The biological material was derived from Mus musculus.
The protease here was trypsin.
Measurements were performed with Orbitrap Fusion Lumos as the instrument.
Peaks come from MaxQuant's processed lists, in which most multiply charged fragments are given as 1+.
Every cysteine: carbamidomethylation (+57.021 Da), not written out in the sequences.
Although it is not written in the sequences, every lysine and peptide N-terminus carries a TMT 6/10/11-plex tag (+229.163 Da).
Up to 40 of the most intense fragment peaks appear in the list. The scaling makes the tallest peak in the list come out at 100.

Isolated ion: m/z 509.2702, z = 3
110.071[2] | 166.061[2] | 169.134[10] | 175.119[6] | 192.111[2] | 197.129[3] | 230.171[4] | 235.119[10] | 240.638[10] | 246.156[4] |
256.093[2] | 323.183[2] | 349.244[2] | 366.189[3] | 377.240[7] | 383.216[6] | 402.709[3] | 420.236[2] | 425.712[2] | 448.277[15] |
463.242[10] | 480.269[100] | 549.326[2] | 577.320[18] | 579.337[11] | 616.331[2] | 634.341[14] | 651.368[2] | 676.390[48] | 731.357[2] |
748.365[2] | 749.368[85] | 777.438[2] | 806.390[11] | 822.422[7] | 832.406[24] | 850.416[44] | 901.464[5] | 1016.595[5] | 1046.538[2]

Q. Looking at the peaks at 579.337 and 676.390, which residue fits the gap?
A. gap=97.053; residue=proline (P); residue mass=97.053

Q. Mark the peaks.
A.
175.119	y1+ +R
246.156	y2+ +A
383.216	y3+ +H
192.111	y3++
480.269	y4+ +P
240.638	y4++
579.337	y5+ +V
676.390	y6+ +P
777.438	y7+ +T
377.240	b1+ +F
448.277	b2+ +A
577.320	b3+ +E
634.341	b4+ +G
749.368	b5+ +D
850.416	b6+ +T
1046.538	b8+ +PV
366.189	y3-NH3+
463.242	y4-NH3+
616.331	b4-H2O+
731.357	b5-H2O+
832.406	b6-H2O+
349.244	a1+
549.326	a3+
822.422	a6+
169.134	int(PV-CO)
197.129	int(PV)
235.119	int(PH)
110.071	H immonium
230.171	intact tag

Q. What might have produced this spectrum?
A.
  FAEGDTPVPHAR (0.99)

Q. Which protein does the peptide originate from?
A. Nicotinate-nucleotide pyrophosphorylase [carboxylating] (Qprt, Q91X91), residues 286 to 297.

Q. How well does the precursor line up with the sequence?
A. The theoretical value, m/z 509.2702, yields a relative error of 0.0 ppm.

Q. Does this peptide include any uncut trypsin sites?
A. No missed sites.

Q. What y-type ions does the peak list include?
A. y1, y2, y3, y4, y5, y6 and y7.